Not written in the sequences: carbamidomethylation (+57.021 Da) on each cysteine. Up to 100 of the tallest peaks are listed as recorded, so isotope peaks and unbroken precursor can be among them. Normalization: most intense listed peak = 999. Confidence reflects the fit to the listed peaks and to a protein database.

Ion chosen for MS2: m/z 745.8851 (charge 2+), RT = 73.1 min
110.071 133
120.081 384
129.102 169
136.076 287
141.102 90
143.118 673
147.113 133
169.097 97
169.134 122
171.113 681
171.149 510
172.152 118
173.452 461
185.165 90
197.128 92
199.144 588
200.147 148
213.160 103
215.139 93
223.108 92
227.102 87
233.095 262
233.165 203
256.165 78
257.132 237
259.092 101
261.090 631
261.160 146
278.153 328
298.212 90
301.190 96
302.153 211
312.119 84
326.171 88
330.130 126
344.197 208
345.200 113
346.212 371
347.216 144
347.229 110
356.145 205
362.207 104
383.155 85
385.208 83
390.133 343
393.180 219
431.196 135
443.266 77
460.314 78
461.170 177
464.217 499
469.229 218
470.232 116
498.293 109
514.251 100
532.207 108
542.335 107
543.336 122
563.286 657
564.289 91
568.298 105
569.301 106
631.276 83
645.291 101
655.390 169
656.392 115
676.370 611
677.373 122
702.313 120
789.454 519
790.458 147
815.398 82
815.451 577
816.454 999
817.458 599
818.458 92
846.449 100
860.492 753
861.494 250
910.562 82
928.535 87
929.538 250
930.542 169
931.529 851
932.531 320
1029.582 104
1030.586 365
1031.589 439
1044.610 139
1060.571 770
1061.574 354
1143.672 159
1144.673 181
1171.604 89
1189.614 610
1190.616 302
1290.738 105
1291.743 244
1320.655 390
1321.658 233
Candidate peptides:
  AVMEEAALIVADMK: 99%
Modified residues: none
Molecular formula: C64H111N15O21S2
Calculated monoisotopic mass: 1489.7520 Da
Precursor error: +2.4 ppm
Matched intensity: 47%
Backbone bonds with an ion: 12 of 13
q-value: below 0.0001
Taxon: Sulfurospirillum multivorans
Annotated peaks: y1 147.113, y2 278.153, y3 393.180, y4 464.217, y5 563.286, y6 676.370, y7 789.454, y8 860.492, y9 931.529, y10 1060.571, y11 1189.614, y12 1320.655, b2 171.113, b3 302.153, b4 431.196, b6 631.276, b7 702.313, b8 815.398, y1-H2O 129.102, y11-H2O 1171.604, a2 143.118, AAL internal 256.165, ALI internal 298.212, EEA-H2O internal 312.119, EEA internal 330.130, EAAL internal 385.208, MEE internal 390.133, MEEA internal 461.170, y5 iso1 564.289, y6 iso1 677.373, y7 iso1 790.458, y8 iso1 861.494, y9 iso1 932.531, y10 iso1 1061.574, y11 iso1 1190.616, y12 iso1 1321.658
Further peaks fit a co-eluting peptide: VVFLTIPEEIVTK (2+, m/z 744.44): b2 199.144, b3 346.212, y3 347.229, y4 460.314, y7 815.451, y8 928.535, y9 1029.582

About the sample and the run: The study covers Sulfurospirillum multivorans and Sulfurospirillum cavolei NBRC 109482. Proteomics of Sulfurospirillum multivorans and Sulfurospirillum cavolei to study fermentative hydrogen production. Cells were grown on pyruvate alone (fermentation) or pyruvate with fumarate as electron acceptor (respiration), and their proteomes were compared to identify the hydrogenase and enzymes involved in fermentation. Experimental condition: material: cells; extract: crude extract, short SDS gel cleanup. Proteolysis was carried out with trypsin. For these measurements the instrument was Orbitrap Fusion and fragmentation was done by HCD.